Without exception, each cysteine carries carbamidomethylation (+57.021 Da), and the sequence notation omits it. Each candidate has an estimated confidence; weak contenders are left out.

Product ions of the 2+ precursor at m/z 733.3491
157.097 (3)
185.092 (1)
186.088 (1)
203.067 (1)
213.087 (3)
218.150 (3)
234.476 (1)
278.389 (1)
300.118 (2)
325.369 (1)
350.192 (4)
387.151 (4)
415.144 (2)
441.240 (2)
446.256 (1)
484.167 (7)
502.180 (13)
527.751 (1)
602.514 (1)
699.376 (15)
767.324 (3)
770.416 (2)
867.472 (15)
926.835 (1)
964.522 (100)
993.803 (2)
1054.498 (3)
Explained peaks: 699.376 (y6) | 770.416 (y7) | 867.472 (y8) | 964.522 (y9) | 185.092 (b2) | 300.118 (b3) | 387.151 (b4) | 502.180 (b5) | 767.324 (b8) | 484.167 (b5-H2O) | 157.097 (a2) | 203.067 (DS internal) | 213.087 (PD internal) | 415.144 (PDSD internal)
Possible peptides: {"SPDSDPPAPPQTTR": "99%"}
Molecular formula: C61H96N18O24; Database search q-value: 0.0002

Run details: Organism: Caenorhabditis elegans. Conditions of this sample: material: whole worm lysate, RNA bait pulldown; time: gravid adult; medium: NGM plates with E. coli HB101. Digestion of the proteins employed trypsin. Instrument used: Q Exactive. Charge deconvolution was applied to those fragments whose charge was readable.